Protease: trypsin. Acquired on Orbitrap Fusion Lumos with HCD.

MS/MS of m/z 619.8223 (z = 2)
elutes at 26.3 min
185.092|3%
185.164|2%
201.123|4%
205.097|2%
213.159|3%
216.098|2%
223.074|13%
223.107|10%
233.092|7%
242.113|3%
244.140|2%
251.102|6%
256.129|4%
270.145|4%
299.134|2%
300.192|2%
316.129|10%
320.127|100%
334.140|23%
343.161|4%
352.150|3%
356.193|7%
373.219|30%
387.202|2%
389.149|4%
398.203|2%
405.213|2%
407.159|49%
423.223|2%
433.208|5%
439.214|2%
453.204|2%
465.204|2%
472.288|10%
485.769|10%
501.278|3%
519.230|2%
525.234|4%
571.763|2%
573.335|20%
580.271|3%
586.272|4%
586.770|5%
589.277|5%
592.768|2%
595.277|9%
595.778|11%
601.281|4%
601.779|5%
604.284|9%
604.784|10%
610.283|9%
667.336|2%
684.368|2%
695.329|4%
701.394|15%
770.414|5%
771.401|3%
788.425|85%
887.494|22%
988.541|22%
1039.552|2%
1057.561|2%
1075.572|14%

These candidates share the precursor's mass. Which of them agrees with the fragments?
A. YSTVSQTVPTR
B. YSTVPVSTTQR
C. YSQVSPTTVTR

Which one? A, YSTVSQTVPTR. Matched b and y ion counts: 10 for A, 6 for B and 3 for C.

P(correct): 99%
Matched peaks:
* 201.12 = int TV
* 216.10 = int SQ
* 223.11 = a2
* 233.09 = b2-H2O
* 251.10 = b2
* 334.14 = b3-H2O
* 352.15 = b3
* 356.19 = y3-NH3
* 373.22 = y3
* 433.21 = b4-H2O
* 472.29 = y4
* 485.77 = y9-H2O 2+
* 573.34 = y5
* 684.37 = y6-NH3
* 701.39 = y6
* 770.41 = y7-H2O
* 771.40 = y7-NH3
* 788.43 = y7
* 887.49 = y8
* 988.54 = y9
* 1057.56 = y10-H2O
* 1075.57 = y10